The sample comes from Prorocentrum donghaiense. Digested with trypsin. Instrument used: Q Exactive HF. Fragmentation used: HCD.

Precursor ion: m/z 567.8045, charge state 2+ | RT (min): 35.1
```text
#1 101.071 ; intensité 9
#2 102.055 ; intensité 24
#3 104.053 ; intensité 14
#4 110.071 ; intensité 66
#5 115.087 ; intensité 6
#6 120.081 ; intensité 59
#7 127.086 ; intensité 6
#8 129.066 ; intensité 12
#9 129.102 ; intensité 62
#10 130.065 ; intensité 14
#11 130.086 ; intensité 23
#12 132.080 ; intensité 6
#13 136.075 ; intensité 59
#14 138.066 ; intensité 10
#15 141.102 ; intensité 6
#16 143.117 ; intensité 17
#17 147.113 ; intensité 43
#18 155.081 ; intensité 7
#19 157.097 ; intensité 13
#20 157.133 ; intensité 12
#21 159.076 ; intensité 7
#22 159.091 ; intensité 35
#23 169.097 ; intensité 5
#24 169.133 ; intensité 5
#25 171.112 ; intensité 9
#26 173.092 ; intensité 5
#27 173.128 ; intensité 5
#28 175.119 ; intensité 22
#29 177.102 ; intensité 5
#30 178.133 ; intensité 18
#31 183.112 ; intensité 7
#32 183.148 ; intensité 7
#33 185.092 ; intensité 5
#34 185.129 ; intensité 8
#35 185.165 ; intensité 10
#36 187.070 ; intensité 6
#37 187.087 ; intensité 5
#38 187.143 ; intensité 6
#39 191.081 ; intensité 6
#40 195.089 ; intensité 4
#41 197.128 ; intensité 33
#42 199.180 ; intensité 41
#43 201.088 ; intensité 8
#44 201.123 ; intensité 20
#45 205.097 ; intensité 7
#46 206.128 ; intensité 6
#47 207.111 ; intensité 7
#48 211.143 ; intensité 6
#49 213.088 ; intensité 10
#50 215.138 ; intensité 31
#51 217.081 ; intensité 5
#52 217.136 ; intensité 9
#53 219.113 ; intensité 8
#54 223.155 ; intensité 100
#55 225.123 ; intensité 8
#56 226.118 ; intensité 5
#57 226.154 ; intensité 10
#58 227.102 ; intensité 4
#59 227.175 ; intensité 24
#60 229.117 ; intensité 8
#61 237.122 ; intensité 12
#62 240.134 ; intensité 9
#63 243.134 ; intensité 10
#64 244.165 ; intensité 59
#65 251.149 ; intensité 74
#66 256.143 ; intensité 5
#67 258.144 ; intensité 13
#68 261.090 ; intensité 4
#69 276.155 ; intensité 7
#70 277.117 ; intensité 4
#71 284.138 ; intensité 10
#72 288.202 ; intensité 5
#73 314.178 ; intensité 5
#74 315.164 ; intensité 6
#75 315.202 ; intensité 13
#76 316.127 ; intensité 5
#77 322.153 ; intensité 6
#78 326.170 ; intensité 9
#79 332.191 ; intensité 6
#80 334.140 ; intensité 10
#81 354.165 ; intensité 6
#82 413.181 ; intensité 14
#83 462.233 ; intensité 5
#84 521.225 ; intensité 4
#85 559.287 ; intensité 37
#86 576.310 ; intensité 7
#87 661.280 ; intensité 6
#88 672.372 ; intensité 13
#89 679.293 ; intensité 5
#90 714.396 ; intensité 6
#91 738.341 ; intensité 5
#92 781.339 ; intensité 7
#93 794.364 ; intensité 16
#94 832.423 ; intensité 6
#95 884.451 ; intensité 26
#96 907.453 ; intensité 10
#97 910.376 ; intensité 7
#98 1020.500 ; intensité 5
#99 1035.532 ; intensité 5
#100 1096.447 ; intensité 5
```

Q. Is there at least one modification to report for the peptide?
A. No modification to report.

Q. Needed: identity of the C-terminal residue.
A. Lysine, K.

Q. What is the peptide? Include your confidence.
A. HLPDLPWEK (confidence 90%)

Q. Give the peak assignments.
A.
102.055: Imm-E
110.071: Imm-H
129.102: y1-H2O
130.086: y1-NH3
147.113: y1
159.091: Imm-W
223.155: a2
251.149: b2
258.144: y2-H2O
276.155: y2
326.170: int LPD
413.181: int PWE
462.233: y3
559.287: y4
576.310: b5
672.372: y5
738.341: int PDLPWE
884.451: y7

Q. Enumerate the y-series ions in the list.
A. y1, y2, y3, y4, y5 and y7.

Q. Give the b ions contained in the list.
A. b2 and b5.